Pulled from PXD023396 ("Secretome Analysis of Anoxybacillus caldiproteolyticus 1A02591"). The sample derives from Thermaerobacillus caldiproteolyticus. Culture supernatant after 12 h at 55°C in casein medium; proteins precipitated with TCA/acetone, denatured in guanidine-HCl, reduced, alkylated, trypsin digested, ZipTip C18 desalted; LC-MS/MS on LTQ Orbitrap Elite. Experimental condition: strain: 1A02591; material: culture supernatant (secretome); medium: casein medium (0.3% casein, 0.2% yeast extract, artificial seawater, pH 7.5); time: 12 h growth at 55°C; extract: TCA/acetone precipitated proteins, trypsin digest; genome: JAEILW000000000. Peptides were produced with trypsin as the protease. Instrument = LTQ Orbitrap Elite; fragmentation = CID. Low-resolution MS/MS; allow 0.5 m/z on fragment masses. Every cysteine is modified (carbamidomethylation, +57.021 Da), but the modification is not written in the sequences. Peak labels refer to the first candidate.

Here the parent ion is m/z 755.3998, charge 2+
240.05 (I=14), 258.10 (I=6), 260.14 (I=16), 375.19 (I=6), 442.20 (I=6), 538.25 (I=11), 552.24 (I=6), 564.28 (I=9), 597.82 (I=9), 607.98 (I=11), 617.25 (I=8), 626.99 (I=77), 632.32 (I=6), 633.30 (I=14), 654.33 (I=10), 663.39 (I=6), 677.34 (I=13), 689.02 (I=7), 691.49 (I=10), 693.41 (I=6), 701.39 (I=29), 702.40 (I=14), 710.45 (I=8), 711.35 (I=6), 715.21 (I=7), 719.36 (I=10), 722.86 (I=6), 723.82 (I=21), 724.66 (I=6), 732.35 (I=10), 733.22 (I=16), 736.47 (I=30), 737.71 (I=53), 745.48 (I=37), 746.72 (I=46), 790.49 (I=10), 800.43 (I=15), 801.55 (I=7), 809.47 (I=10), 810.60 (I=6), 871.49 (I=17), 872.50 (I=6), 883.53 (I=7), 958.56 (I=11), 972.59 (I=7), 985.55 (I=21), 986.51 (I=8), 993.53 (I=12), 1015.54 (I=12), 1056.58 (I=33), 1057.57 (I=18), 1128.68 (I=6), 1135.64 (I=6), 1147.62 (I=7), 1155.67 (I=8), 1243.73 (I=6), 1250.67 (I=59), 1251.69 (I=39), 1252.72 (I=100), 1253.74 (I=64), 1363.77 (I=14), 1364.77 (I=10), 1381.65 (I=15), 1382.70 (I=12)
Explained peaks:
260.14,y2 +IK
375.19,y3 +D
538.25,y4 +Y
701.39,y5 +Y
800.43,y6 +V
871.49,y7 +A
985.55,y8 +N
1056.58,y9 +A
1155.67,y10 +V
1252.72,y11 +P
626.99,y11(2+)
1381.65,y12 +E
691.49,y12(2+)
258.10,b2 +KE
710.45,b7
809.47,b8 +V
972.59,b9 +Y
1135.64,b10 +Y
1250.67,b11 +D
1363.77,b12 +I
240.05,b2-18
693.41,b7-17
746.72,p-18(2+)
702.40,y5 M+1
801.55,y6 M+1
810.60,b8 M+1
872.50,y7 M+1
986.51,y8 M+1
1057.57,y9 M+1
1251.69,b11 M+1
1253.74,y11 M+1
1364.77,b12 M+1
1382.70,y12 M+1
Shortlist: {"KEPVANAVYYDIK": "99%"}
Chemical formula: C70H108N16O21
Precursor error: -1.6 ppm
From protein: Riboflavin synthase (HNR31_000057, A0A7V9Z3G5)
Organism: Thermaerobacillus caldiproteolyticus
Observed mass: 1508.785 Da
Residues the ladder does not order: none